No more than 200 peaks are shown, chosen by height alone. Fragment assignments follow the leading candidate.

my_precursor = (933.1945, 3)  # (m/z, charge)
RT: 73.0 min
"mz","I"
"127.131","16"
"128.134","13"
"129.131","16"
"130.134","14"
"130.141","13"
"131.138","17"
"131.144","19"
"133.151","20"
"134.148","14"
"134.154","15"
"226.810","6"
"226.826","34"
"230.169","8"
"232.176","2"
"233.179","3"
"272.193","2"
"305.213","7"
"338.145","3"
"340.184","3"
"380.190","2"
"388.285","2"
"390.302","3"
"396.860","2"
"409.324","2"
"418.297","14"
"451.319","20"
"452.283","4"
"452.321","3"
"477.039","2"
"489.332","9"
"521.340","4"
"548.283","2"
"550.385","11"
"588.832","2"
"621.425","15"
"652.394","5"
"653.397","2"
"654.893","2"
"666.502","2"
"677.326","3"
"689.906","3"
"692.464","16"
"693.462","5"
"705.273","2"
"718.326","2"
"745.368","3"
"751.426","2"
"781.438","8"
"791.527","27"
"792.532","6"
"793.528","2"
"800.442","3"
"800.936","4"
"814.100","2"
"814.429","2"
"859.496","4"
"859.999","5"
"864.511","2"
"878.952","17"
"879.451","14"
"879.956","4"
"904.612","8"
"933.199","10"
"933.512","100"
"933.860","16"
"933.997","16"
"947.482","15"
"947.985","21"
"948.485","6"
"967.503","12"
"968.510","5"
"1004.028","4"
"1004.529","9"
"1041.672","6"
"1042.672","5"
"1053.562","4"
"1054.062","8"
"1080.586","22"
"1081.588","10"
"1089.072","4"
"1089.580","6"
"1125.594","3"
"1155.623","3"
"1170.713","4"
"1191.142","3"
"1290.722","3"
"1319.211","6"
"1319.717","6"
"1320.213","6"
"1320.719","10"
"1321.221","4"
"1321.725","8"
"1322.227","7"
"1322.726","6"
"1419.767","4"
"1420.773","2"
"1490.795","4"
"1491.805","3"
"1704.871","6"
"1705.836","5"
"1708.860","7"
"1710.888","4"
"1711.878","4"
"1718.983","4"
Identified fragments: 451.319: y1, 550.385: y2, 621.425: y3, 692.464: y4, 791.527: y5, 904.612: y6, 1041.672: y7, 521.340: y7^2+, 1170.713: y8, 689.906: y10^2+, 859.496: y13^2+, 418.297: b1, 489.332: b2, 652.394: b3, 781.438: b4, 967.503: b6, 1080.586: b7, 1290.722: b9, 1419.767: b10, 1490.795: b11, 878.952: b13^2+, 947.482: b14^2+, 1004.028: b15^2+, 1053.562: b16^2+, 1089.072: b17^2+, 390.302: a1, 933.199: prec^3+, 338.145: internal-EAH, 340.184: internal-PLE, 380.190: internal-EHI, 548.283: internal-PLEAH, 677.326: internal-PLEAHE, 305.213: whole tag, 127.131: tag reporter, 128.134: tag reporter, 129.131: tag reporter, 130.134: tag reporter, 130.141: tag reporter, 131.138: tag reporter, 131.144: tag reporter, 133.151: tag reporter, 134.148: tag reporter, 134.154: tag reporter, 452.321: y1 M+1, 653.397: b3 M+1, 693.462: y4 M+1, 792.532: y5 M+1, 859.999: y13^2+ M+1, 879.451: b13^2+ M+1, 879.956: b13^2+ M+2, 947.985: b14^2+ M+1, 948.485: b14^2+ M+2, 968.510: b6 M+1, 1004.529: b15^2+ M+1, 1042.672: y7 M+1, 1054.062: b16^2+ M+1, 1081.588: b7 M+1, 1089.580: b17^2+ M+1, 1420.773: b10 M+1, 1491.805: b11 M+1
ID: (tmtpro)-IAYEEGLPLEAHEHIVAAVK(tmtpro) (very high)
Modified residues: a TMTpro tag on the N-terminus and a TMTpro tag on K20
Chemical formula: C116[13C]14H207N27[15N]4O36
Calculated monoisotopic mass: 2796.5671 Da
Error: -1.9 ppm
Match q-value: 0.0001
Source protein: Putative transferase (Bd3156, Q6MIJ9)
Residues: 246-265
Organism: Bdellovibrio bacteriovorus
Measured neutral mass: 2796.562 Da
Order not shown by the fragments: E5-G6, P8-L9

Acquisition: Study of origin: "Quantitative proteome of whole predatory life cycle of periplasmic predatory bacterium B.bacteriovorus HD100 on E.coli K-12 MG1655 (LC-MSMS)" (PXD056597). Organism(s): Bdellovibrio bacteriovorus HD100. Sample conditions: strain: HD100 and K-12 MG1655; material: cell pellet; genotype: wild type; medium: Ca/HEPES buffer. Protease for the digest: trypsin. The instrument was Orbitrap Fusion Lumos.